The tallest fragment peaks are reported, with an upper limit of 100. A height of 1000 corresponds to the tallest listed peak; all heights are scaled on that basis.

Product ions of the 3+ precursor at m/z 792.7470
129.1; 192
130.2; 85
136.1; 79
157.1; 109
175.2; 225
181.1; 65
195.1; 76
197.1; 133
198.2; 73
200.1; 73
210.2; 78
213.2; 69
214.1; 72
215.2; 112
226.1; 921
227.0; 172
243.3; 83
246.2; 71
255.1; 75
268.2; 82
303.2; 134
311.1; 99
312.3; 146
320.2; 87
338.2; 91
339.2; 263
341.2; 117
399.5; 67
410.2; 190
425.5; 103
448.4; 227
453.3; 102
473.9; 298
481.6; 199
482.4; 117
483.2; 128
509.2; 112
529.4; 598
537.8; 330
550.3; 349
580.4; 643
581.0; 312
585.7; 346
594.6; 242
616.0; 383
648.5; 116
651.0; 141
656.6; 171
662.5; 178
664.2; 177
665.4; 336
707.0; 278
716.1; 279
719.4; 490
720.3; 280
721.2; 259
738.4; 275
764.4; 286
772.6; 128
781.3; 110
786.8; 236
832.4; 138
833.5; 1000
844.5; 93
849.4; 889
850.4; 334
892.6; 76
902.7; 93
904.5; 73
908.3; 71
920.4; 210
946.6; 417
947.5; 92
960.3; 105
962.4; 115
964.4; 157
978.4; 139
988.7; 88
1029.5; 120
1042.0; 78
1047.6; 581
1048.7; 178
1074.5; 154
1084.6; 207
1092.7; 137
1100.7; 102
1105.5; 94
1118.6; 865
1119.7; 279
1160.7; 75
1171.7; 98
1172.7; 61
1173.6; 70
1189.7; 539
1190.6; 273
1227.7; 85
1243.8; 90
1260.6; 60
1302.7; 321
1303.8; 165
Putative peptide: YRDDNGKPQIAATLNGTLATTR, very high, 99%
Mods: none
Molecular formula: C100H166N32O35
Calculated monoisotopic mass: 2375.2193 Da
Mass error: -0.1 ppm
Explained intensity: 50%
Cleavages seen: 14 of 21
From protein: Serine--tRNA ligase (serS, A0R638)
Protein positions: 363-384
Organism: Mycolicibacterium smegmatis
Observed mass: 2375.219 Da
Ion assignments:
y1-18	157.1
y1	175.2
b2	320.2
y4	448.4
b8^2 or y9^2	473.9
b9^2	537.8
b4	550.3
b12-18^2	656.6
y6	662.5
b12^2	665.4
b13-18^2 or y14-18^2	707.0
y14^2 or b13^2	716.1
y7	719.4
y7 13C	720.3
y15^2	764.4
b14^2	772.6
precursor-18^3	786.8
y8	833.5
b7	849.4
b7 13C	850.4
b17^2	908.3
y9	946.6
y9 13C	947.5
y10	1047.6
y10 13C	1048.7
b9	1074.5
b21-18^2	1092.7
y11	1118.6
y11 13C	1119.7
y12	1189.7
y12 13C	1190.6
y13	1302.7
y13 13C	1303.8

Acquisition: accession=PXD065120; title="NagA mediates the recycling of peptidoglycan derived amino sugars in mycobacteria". organism=Mycolicibacterium smegmatis. Conditions of this sample: material: whole cells; medium: Middlebrook 7H9; time: mid-exponential phase (OD600 0.8); genotype: wild type. The sample was digested using trypsin. The mass spectrometer was Orbitrap Fusion. MS2 resolution: low (0.5 m/z tolerance).